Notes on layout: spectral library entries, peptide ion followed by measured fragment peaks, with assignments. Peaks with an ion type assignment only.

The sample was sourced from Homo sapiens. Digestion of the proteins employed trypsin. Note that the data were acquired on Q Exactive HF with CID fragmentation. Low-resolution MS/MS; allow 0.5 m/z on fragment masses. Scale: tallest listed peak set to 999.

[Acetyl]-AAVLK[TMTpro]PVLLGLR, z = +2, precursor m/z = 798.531
571.42	115	y5+
600.46	119	y8++
657.10	415	y9++
706.48	322	y10++
742.14	272	y11++
767.50	999	y7+
768.49	219	y7+ iso1
789.72	169	prec-H2O++
829.51	712	b5+
830.42	123	b5+ iso1
1025.61	80	b7+
1199.83	280	y8+
1251.83	70	b9+
1312.89	157	y9+
How sure: secure

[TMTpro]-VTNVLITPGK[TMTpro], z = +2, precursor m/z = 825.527
376.27	101	a1+
404.32	189	b1+
451.30	282	y1+
605.40	999	y3+
619.41	114	b3+
690.43	97	a4+
706.45	663	y4+
718.49	400	b4+
801.53	102	y5-H2O+
932.55	162	y6+
944.62	487	b6+
1028.58	96	b7-NH3+
1045.68	320	b7+
How sure: secure